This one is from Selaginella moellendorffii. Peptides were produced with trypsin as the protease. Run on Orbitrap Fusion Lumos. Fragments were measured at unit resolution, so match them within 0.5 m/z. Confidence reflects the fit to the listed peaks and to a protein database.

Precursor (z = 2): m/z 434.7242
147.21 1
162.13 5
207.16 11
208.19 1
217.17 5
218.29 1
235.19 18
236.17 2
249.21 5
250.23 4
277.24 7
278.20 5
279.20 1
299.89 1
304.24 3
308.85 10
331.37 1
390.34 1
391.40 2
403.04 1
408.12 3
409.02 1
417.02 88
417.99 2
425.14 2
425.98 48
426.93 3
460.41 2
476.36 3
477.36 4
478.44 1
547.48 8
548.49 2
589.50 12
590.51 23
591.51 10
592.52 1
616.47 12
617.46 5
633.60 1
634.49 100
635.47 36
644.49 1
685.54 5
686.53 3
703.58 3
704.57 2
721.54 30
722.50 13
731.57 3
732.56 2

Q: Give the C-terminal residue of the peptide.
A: Lysine, i.e. K.

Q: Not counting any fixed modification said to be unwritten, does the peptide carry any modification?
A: None.

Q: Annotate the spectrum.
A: a2 at 207.16 | b2-H2O at 217.17 | b2 at 235.19 | b3-H2O at 304.24 | y6-H2O²⁺ at 308.85 | b4-H2O at 391.40 | precursor-H2O²⁺ at 425.98 | y4 at 460.41 | y5 at 547.48 | y5+i at 548.49 | y6-H2O at 616.47 | y6 at 634.49 | y6+i at 635.47 | y7-H2O at 703.58 | y7 at 721.54 | b7 at 722.50

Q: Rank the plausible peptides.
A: {"FSSSELAK": "confident"}

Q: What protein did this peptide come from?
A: Laminin G domain-containing protein (SELMODRAFT_445106, D8SFM0), residues 413 to 420 (not unique: other genes encoding it, 4).

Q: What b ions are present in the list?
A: b2 and b7.

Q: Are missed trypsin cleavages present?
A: None.

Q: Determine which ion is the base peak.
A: m/z 634.49 is due to y6, that is, the last 6 residues (SSELAK), charge 1+.